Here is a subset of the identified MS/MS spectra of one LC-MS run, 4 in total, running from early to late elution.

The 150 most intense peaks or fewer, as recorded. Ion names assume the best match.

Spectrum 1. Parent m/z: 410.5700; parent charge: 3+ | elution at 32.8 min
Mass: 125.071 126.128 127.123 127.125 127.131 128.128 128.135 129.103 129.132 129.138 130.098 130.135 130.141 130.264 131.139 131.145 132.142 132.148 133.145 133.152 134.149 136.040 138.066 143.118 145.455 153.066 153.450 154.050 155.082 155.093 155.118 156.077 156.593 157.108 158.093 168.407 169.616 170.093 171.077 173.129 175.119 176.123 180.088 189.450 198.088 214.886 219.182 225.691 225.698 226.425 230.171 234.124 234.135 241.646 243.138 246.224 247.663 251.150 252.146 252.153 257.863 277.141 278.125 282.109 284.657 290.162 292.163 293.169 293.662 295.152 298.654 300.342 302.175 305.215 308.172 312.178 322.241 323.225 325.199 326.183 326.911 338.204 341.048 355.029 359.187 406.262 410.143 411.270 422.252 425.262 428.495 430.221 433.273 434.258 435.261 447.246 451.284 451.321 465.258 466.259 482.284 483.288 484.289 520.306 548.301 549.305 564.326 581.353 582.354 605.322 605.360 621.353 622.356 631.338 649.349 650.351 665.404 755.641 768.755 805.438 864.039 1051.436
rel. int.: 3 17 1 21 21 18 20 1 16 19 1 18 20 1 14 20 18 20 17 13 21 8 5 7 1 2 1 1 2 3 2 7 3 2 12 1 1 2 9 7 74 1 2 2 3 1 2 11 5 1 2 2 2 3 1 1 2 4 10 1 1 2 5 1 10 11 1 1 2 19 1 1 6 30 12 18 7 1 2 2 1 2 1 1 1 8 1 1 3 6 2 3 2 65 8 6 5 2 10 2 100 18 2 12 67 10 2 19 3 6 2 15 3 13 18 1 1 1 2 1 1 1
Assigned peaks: y1 +R 175.119, y2 +H 312.178, y2^2 156.593, y3 +L 425.262, y4 +G 482.284, y4^2 241.646, y5 +V 581.353, b1 +(+304.21)-E 434.258, b2 +N 548.301, b3 +T 649.349, b5 +VG 805.438, y1-H2O 157.108, y1-NH3 158.093, y2-NH3 295.152, y4-NH3 465.258, y5-NH3 564.326, b3-H2O 631.338, a1 406.262, a2 520.306, a3 621.353, internal-LH 251.150, internal-GLH 308.172, cleaved tag 305.215, reporter ion 126.128, reporter ion 127.123, reporter ion 127.125, reporter ion 127.131, reporter ion 128.128, reporter ion 128.135, reporter ion 129.132, reporter ion 129.138, reporter ion 130.135, reporter ion 130.141, reporter ion 131.139, reporter ion 131.145, reporter ion 132.142, reporter ion 132.148, reporter ion 133.145, reporter ion 133.152, reporter ion 134.149, y1 13C 176.123, internal-LH 13C 252.153, b1 13C 435.261, y4-NH3 13C 466.259, y4 13C 483.288, y4 13C2 484.289, b2 13C 549.305, y5 13C 582.354, a3 13C 622.356, b3 13C 650.351
Likeliest peptide: (+304.21)-ENTVGLHR
Confidence: 99%
Other possibilities: none in contention
PTMs: a TMTpro tag on the N-terminus; Calculated mass: 1228.6849 Da

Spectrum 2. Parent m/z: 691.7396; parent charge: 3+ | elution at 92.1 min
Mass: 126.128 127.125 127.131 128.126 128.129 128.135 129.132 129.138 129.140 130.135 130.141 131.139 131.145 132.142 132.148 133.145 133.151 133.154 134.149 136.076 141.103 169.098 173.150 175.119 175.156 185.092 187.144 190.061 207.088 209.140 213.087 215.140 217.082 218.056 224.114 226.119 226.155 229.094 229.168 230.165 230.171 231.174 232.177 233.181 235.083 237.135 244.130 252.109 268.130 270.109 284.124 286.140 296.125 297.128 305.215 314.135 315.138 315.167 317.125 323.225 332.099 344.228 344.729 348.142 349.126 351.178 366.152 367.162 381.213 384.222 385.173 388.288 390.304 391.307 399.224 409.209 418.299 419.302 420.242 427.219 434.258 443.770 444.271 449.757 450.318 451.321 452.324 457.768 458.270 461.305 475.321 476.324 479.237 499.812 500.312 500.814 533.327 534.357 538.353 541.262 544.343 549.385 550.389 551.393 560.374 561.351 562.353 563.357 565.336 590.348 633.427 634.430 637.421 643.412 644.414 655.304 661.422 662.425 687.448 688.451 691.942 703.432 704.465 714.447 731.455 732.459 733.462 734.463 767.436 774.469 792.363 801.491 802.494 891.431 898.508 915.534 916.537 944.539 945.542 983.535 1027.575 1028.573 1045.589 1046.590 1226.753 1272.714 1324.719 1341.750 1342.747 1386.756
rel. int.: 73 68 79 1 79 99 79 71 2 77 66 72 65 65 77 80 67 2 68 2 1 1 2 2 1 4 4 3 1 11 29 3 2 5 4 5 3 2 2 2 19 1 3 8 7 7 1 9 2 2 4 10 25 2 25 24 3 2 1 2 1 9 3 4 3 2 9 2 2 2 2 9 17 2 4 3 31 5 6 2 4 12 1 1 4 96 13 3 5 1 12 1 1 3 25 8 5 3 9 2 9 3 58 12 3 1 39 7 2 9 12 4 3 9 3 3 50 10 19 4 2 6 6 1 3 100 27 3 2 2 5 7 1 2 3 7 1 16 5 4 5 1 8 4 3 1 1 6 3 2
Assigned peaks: y1 +K(+304.21) 451.321, y2 +V 550.389, y3 +H 687.448, y3^2 344.228, y4 +N 801.491, y5 +N 915.534, y5^2 458.270, y7^2 +TI 565.336, y9 +PD 1341.750, b1 +(+304.21)-I 418.299, b2 +G 475.321, b3 +S 562.353, b4 +V 661.422, b5 +A 732.459, b7 +PD 944.539, b8 +T 1045.589, b10 +IN 1272.714, b11 +N 1386.756, y5-NH3 898.508, y5-NH3^2 449.757, y9-NH3 1324.719, b3-H2O 544.343, b4-H2O 643.412, b5-H2O 714.447, b8-H2O 1027.575, a1 390.304, a3 534.357, a4 633.427, a5 704.465, internal-AP-CO 141.103, internal-AP 169.098, internal-PD-CO 185.092, internal-TI-CO 187.144, internal-HV-CO 209.140, internal-PD 213.087, internal-TI 215.140, internal-DT 217.082, internal-NH-CO 224.114, internal-GSV-H2O 226.119, internal-NN 229.094, internal-HV 237.135, internal-GSV 244.130, internal-NH 252.109, internal-APD 284.124, internal-PDT-H2O 296.125, internal-PDT 314.135, internal-GSVA 315.167, internal-NHV 351.178, internal-NNH 366.152, internal-APDT 385.173, internal-PDTI 427.219, internal-INNH 479.237, internal-PDTIN 541.262, internal-PDTINN 655.304, cleaved tag 305.215, reporter ion 126.128, reporter ion 127.125, reporter ion 127.131, reporter ion 128.126, reporter ion 128.129, reporter ion 128.135, reporter ion 129.132, reporter ion 129.138, reporter ion 129.140, reporter ion 130.135, reporter ion 130.141, reporter ion 131.139, reporter ion 131.145, reporter ion 132.142, reporter ion 132.148, reporter ion 133.145, reporter ion 133.151, reporter ion 133.154, reporter ion 134.149, internal-PDT-H2O 13C 297.128, internal-PDT 13C 315.138, y3^2 13C 344.729, a1 13C 391.307, b1 13C 419.302, y1 13C 452.324, b2 13C 476.324, y2 13C 551.393, b3 13C 563.357, a4 13C 634.430, b4-H2O 13C 644.414, b4 13C 662.425, y3 13C 688.451, b5 13C 733.462, b5 13C2 734.463, y4 13C 802.494, y5 13C 916.537, b7 13C 945.542, b8-H2O 13C 1028.573, b8 13C 1046.590, y9 13C 1342.747
Likeliest peptide: (+304.21)-IGSVAPDTINNHVK(+304.21)
Confidence: 99%
Other possibilities: none in contention
PTMs: a TMTpro tag on the N-terminus and a TMTpro tag on K14; Calculated mass: 2072.1875 Da

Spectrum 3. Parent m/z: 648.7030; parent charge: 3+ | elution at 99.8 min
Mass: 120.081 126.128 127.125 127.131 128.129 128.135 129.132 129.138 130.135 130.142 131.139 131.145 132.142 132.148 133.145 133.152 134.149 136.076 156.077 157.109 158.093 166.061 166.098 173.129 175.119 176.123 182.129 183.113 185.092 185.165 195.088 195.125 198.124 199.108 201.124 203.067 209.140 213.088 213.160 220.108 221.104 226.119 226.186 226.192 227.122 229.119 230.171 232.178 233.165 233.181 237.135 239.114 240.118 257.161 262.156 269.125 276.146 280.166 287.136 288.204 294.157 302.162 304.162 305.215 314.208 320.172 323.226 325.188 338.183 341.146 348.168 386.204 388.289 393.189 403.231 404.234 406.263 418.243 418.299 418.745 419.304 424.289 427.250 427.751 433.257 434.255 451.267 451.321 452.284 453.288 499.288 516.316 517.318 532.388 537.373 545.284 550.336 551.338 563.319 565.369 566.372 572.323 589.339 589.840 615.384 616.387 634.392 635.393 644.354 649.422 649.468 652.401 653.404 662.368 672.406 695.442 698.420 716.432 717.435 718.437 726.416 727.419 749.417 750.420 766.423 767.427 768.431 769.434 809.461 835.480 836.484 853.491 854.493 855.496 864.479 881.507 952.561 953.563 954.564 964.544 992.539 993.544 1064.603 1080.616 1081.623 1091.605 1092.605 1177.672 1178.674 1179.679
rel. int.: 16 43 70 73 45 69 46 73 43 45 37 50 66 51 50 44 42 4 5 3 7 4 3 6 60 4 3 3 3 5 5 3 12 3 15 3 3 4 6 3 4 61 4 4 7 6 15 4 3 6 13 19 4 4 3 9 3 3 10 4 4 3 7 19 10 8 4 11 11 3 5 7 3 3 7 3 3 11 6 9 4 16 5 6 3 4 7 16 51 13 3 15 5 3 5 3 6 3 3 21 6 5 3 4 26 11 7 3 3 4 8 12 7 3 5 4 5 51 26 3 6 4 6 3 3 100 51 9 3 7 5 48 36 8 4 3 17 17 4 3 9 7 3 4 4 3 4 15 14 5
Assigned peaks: y1 +R 175.119, y2 +E 304.162, y3 +V 403.231, y4 +L 516.316, y5 +V 615.384, y6 +T 716.432, y7 +H 853.491, y7^2 427.250, y8 +V 952.561, y9 +Q 1080.616, y10 +P 1177.672, y10^2 589.339, b1 +(+304.21)-F 452.284, b2 +L 565.369, b3 +S 652.401, b4 +D 767.427, b5 +P 864.479, b6 +Q 992.539, b7 +V 1091.605, y1-H2O 157.109, y1-NH3 158.093, y2-NH3 287.136, y3-NH3 386.204, y4-NH3 499.288, y6-H2O 698.420, y7-H2O 835.480, y7-H2O^2 418.243, b3-H2O 634.392, b4-H2O 749.417, a1 424.289, a2 537.373, a5 836.484, a6 964.544, internal-LS-CO 173.129, internal-LS-H2O 183.113, internal-DP-CO 185.092, internal-VL-CO 185.165, internal-PQ-CO 198.124, internal-LS 201.124, internal-SD 203.067, internal-VH-CO 209.140, internal-DP 213.088, internal-VL 213.160, internal-HT-H2O 221.104, internal-PQ 226.119, internal-VE 229.119, internal-VH 237.135, internal-HT 239.114, internal-TVL 314.208, internal-VHT-H2O 320.172, internal-PQV 325.188, internal-VHT 338.183, internal-DPQ 341.146, internal-HTVL 451.267, internal-PQVHTV 662.368, F immonium 120.081, cleaved tag 305.215, reporter ion 126.128, reporter ion 127.125, reporter ion 127.131, reporter ion 128.129, reporter ion 128.135, reporter ion 129.132, reporter ion 129.138, reporter ion 130.135, reporter ion 130.142, reporter ion 131.139, reporter ion 131.145, reporter ion 132.142, reporter ion 132.148, reporter ion 133.145, reporter ion 133.152, reporter ion 134.149, y1 13C 176.123, internal-PQ 13C 227.122, internal-HT 13C 240.118, y3 13C 404.234, y7-H2O^2 13C 418.745, b1 13C 453.288, y4 13C 517.318, b2 13C 566.372, y5 13C 616.387, b3-H2O 13C 635.393, b3 13C 653.404, y6 13C 717.435, y6 13C2 718.437, b4-H2O 13C 750.420, b4 13C 768.431, b4 13C2 769.434, y7 13C 854.493, y7 13C2 855.496, y8 13C 953.563, y8 13C2 954.564, b6 13C 993.544, y9 13C 1081.623, b7 13C 1092.605, y10 13C 1178.674, y10 13C2 1179.679
Likeliest peptide: (+304.21)-FLSDPQVHTVLVER
Confidence: 99%
Other possibilities: none in contention
PTMs: a TMTpro tag on the N-terminus; Calculated mass: 1943.0801 Da

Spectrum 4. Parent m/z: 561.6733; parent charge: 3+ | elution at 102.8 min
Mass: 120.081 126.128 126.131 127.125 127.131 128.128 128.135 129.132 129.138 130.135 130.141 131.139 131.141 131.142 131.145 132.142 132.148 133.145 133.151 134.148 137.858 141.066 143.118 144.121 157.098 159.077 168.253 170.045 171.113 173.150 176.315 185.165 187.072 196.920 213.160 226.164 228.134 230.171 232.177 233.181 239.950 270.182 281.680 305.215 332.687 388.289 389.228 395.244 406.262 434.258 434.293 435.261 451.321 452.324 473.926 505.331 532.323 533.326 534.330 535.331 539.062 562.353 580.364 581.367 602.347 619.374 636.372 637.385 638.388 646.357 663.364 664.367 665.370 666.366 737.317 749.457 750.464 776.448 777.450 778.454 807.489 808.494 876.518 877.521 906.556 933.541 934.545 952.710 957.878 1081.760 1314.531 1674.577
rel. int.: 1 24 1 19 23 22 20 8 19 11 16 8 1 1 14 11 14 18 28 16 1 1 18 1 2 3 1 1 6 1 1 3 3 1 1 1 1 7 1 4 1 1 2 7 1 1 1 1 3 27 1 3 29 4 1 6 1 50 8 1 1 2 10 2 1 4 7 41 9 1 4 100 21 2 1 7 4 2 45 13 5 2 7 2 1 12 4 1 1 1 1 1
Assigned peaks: y1 +K(+304.21) 451.321, y1^2 226.164, y2 +E 580.364, y3 +G 637.385, y5 +GI 807.489, y6 +V 906.556, b1 +(+304.21)-E 434.258, b2 +V 533.326, b3 +M 664.367, b4 +I 777.450, b5 +V 876.518, b6 +G 933.541, y1-NH3 434.293, y2-H2O 562.353, y2-H2O^2 281.680, y3-H2O 619.374, y5-H2O^2 395.244, b3-H2O 646.357, a1 406.262, a2 505.331, a3 636.372, a4 749.457, internal-GI-CO 143.118, internal-VG 157.098, internal-GE-CO 159.077, internal-GI 171.113, internal-IV-CO 185.165, internal-GE 187.072, internal-IV 213.160, internal-GIG 228.134, internal-IVG 270.182, cleaved tag 305.215, reporter ion 126.128, reporter ion 126.131, reporter ion 127.125, reporter ion 127.131, reporter ion 128.128, reporter ion 128.135, reporter ion 129.132, reporter ion 129.138, reporter ion 130.135, reporter ion 130.141, reporter ion 131.139, reporter ion 131.141, reporter ion 131.142, reporter ion 131.145, reporter ion 132.142, reporter ion 132.148, reporter ion 133.145, reporter ion 133.151, reporter ion 134.148, internal-GI-CO 13C 144.121, b1 13C 435.261, y1 13C 452.324, b2 13C 534.330, b2 13C2 535.331, y2 13C 581.367, y3 13C 638.388, b3 13C 665.370, a4 13C 750.464, b4 13C 778.454, y5 13C 808.494, b5 13C 877.521, b6 13C 934.545
Likeliest peptide: (+304.21)-EVMIVGIGEK(+304.21)
Confidence: 99%
Other possibilities: none in contention
PTMs: a TMTpro tag on the N-terminus and a TMTpro tag on K10; Calculated mass: 1681.9934 Da

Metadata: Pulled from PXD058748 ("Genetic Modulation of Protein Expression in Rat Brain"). Organism: Rattus norvegicus. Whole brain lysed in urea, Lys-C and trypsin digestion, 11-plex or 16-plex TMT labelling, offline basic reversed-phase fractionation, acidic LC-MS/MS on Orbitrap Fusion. The proteins had been digested by trypsin. Mass spectrometer Orbitrap Fusion, fragmentation HCD.